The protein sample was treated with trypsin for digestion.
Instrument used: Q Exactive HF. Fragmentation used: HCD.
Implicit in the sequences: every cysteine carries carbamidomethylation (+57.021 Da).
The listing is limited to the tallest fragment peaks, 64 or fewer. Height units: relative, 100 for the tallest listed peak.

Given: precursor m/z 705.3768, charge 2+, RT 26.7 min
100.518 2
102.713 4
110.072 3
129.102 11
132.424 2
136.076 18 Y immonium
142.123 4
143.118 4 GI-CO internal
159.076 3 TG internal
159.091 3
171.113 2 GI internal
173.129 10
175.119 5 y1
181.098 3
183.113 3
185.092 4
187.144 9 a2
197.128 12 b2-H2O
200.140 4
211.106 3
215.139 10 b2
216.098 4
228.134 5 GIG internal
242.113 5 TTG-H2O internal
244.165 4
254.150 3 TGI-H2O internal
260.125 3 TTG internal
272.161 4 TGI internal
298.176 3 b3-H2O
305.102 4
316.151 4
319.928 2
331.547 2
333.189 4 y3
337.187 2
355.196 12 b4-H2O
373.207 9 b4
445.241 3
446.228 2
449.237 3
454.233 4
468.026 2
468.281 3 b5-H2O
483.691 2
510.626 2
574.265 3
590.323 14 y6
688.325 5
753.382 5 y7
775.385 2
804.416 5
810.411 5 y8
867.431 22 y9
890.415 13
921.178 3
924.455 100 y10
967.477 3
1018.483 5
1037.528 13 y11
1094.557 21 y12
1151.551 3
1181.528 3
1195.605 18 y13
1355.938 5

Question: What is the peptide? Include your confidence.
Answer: {"ITTGIGGGYGTVASR": "secure, 99%"}

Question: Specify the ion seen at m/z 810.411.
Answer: m/z 810.411, ion y8, the last 8 residues (GYGTVASR), charge 1+.

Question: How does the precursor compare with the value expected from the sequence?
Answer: The computed m/z is 705.3728; the error is therefore +5.7 ppm.

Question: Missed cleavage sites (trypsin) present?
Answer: No missed sites.